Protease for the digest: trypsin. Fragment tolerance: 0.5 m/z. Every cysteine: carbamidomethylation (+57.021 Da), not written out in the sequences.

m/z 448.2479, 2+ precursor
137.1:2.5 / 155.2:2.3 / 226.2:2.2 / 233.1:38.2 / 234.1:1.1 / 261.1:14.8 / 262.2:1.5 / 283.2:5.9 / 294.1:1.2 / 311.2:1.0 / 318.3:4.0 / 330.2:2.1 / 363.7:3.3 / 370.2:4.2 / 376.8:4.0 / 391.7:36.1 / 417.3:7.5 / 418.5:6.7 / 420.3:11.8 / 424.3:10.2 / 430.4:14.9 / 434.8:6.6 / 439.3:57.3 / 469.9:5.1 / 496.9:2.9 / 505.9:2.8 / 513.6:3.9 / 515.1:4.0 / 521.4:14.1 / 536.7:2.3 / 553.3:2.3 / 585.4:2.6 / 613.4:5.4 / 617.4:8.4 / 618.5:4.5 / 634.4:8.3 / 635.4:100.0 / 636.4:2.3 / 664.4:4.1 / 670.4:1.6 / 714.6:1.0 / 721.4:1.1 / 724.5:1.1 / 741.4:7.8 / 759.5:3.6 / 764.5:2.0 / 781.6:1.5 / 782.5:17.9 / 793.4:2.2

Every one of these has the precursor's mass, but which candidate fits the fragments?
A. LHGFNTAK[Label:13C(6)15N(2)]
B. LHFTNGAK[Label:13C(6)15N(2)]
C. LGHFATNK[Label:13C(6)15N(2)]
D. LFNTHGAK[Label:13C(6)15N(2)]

D

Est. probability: 0.99
Fragment matches: {"y1-H2O": 137.1, "y1": 155.2, "y2": 226.2, "a2": 233.1, "b2": 261.1, "y3": 283.2, "y6^2": 318.3, "y7^2": 391.7, "y4": 420.3, "precursor-H2O^2": 439.3, "y5": 521.4, "b5": 613.4, "y6-H2O": 617.4, "y6-H2O+i": 618.5, "y6": 635.4, "y6+i": 636.4, "b6": 670.4, "b7": 741.4, "y7-H2O": 764.5, "y7": 782.5}